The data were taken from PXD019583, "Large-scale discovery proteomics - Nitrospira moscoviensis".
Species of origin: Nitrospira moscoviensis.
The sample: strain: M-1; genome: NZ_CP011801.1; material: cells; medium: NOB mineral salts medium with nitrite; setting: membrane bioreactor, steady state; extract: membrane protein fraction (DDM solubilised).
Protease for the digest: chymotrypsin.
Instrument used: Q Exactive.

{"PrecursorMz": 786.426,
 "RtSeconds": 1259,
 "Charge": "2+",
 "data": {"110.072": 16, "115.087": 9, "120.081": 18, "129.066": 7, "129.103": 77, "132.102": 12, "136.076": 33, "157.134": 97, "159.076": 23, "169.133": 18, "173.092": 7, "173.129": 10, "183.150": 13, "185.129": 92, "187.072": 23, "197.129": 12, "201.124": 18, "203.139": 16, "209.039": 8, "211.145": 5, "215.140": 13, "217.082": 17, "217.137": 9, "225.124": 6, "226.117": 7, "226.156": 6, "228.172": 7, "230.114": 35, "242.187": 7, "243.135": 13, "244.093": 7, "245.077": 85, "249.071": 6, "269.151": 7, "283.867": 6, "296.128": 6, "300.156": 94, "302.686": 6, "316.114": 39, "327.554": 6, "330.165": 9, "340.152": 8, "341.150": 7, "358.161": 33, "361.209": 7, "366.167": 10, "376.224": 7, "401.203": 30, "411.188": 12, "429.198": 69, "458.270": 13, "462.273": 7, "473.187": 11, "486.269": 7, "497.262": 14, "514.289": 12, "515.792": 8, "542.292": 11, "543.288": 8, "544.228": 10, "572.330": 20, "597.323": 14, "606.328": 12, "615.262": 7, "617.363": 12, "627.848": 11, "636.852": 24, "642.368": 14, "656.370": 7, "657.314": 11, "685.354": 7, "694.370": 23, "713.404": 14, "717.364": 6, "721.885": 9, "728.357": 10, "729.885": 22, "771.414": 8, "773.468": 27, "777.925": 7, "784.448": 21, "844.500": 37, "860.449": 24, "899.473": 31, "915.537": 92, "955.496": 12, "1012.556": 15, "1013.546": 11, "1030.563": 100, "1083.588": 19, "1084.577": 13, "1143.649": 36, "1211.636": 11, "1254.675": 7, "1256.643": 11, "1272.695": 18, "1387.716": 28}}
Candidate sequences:
#1 LADELDAARKQTGAL (0.99)
Chemical formula: C66H114N20O24 | Monoisotopic mass: 1570.8315 Da | Matched intensity: 71% | Protein: Putative Outer membrane protein, OmpA/MotB family (NITMOv2_0198, A0A0K2G6R5) | Location: 64-78 | Species: Nitrospira moscoviensis | Precursor neutral mass: 1570.837 Da | Termini: one end was not made by the enzyme
Ion assignments:
132.102	y(1) +L
203.139	y(2) +A
361.209	y(4) +TG
617.363	y(6) +KQ
773.468	y(7) +R
844.500	y(8) +A
915.537	y(9) +A
458.270	y(9) 2+
1030.563	y(10) +D
515.792	y(10) 2+
1143.649	y(11) +L
572.330	y(11) 2+
1272.695	y(12) +E
636.852	y(12) 2+
1387.716	y(13) +D
694.370	y(13) 2+
729.885	y(14) 2+ +A
185.129	b(2) +LA
300.156	b(3) +D
429.198	b(4) +E
542.292	b(5) +L
657.314	b(6) +D
728.357	b(7) +A
955.496	b(9) +AR
1083.588	b(10) +K
1211.636	b(11) +Q
606.328	b(11) 2+
685.354	b(13) 2+ +TG
1012.556	y(10)-H2O
1013.546	y(10)-NH3
1254.675	y(12)-H2O
627.848	y(12)-H2O 2+
411.188	b(4)-H2O
597.323	b(11)-H2O 2+
157.134	a(2)
401.203	a(4)
514.289	a(5)
777.925	prec-NH3 2+
129.066	internal GA
159.076	internal TG
187.072	internal AD
215.140	internal EL-CO
217.082	internal DE-CO
225.124	internal EL-H2O
230.114	internal QT
243.135	internal EL
245.077	internal DE
316.114	internal ADE
340.152	internal DEL-H2O
358.161	internal DEL
473.187	internal DELD